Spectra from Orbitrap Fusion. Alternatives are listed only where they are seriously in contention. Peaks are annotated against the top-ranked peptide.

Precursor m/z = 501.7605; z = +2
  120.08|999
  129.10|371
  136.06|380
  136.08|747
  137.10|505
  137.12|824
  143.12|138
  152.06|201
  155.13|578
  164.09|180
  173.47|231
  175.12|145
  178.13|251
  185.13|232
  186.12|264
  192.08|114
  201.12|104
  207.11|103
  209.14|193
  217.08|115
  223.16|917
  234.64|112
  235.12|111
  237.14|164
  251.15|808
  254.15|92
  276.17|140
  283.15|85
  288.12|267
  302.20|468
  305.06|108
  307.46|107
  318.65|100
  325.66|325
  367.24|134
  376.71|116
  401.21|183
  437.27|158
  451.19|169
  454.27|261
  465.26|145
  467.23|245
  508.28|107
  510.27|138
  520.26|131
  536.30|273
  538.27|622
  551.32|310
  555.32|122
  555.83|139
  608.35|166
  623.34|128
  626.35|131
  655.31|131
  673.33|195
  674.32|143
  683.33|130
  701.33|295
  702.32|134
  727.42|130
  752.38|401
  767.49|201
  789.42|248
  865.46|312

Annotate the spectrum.
y1 +K[Label:13C(6)15N(2)] = 155.13, y2 +F = 302.20, y3 +Y = 465.26, y4 +A = 536.30, y6 +TD = 752.38, y7 +L = 865.46, b2 +HL = 251.15, b4 +TD = 467.23, b5 +A = 538.27, b6 +Y = 701.33, y1-H2O = 137.12, b5-H2O = 520.26, b6-H2O = 683.33, a2 = 223.16, a5 = 510.27, int. TD = 217.08, int. TDA = 288.12, int. LTDA = 401.21, int. TDAY = 451.19, Imm-F = 120.08, Imm-Y = 136.08

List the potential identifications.
HLTDAYFK[Label:13C(6)15N(2)], probability 99%